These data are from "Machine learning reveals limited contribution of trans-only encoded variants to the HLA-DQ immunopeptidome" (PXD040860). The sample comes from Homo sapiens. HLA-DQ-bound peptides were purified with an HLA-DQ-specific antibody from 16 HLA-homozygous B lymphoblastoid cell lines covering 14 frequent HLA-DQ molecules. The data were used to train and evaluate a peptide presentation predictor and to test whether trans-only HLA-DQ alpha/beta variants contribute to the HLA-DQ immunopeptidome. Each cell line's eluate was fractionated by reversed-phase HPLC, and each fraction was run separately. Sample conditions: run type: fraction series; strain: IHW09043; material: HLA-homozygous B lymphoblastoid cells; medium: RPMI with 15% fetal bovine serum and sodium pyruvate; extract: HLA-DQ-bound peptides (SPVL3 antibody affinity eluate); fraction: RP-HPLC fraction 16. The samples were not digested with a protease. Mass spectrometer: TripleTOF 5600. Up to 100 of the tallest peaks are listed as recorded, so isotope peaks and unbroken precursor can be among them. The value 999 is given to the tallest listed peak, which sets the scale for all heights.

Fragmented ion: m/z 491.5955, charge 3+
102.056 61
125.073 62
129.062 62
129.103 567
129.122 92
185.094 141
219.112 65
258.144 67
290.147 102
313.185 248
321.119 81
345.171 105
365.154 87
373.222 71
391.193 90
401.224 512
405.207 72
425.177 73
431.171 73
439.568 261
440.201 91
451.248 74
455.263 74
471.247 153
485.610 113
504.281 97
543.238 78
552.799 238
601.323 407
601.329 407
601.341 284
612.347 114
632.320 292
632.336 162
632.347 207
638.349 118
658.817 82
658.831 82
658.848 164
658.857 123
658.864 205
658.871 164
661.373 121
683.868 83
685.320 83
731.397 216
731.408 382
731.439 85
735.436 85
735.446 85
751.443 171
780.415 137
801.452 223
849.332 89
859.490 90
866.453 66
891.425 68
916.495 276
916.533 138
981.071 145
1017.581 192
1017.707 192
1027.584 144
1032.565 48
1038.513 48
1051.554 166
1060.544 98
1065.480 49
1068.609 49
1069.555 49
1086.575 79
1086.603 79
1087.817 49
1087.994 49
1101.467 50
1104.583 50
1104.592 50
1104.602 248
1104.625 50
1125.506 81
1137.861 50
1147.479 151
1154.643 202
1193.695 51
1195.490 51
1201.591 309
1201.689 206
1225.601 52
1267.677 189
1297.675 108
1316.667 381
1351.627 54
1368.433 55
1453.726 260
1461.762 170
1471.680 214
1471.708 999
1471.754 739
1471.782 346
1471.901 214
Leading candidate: GVDPSTGKVQLTRD (0.99)
Mods: none
Calculated monoisotopic mass: 1471.7631 Da
Precursor mass error: +1.1 ppm
Backbone bonds with an ion: 11 of 13
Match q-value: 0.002
Precursor neutral mass: 1471.765 Da
Order taken from the database: G1-V2, R13-D14
Ion assignments:
a2	129.103
y2	290.147
y3	391.193
y11+++	401.224
y12+++	439.568
y4	504.281
y10++	552.799
y11++	601.329
y5	632.336
y12++	658.848
b13-H2O++	661.373
y6	731.408
y7	859.490
y8	916.533
y9	1017.581
y10-H2O	1086.603
y10	1104.602
y11	1201.689
y12	1316.667